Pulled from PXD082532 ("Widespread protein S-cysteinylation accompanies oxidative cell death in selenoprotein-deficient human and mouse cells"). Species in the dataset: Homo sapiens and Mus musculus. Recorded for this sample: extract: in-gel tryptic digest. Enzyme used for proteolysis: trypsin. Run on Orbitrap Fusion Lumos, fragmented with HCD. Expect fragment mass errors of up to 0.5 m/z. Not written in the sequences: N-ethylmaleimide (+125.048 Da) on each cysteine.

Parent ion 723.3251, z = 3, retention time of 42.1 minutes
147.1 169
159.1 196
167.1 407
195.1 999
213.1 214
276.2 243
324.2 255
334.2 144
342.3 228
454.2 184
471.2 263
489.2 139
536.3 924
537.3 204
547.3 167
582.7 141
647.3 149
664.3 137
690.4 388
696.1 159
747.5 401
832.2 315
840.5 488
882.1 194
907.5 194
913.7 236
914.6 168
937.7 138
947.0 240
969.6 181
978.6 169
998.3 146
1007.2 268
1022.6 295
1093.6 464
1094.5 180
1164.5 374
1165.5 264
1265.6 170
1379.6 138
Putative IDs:
1) (+42.01)-LGEM(+15.99)WNNTAADDKQPYEK, low
Measured neutral mass: 2166.953 Da
Peak labels:
y1	147.1
imm(W)	159.1
b2-H2O	195.1
b2	213.1
y2	276.2
b3-H2O	324.2
b3	342.3
y7++	454.2
b4-H2O	471.2
b4	489.2
y4	536.3
y4 13C	537.3
y9++	547.3
y10++	582.7
y5	664.3
y12++	690.4
y13++	747.5
y14++	840.5
y7	907.5
b16++	947.0
y16-H2O++	969.6
y16++	978.6
y17++	1007.2
y8	1022.6
y9	1093.6
y9 13C	1094.5
y10	1164.5
y10 13C	1165.5
y11	1265.6
y12	1379.6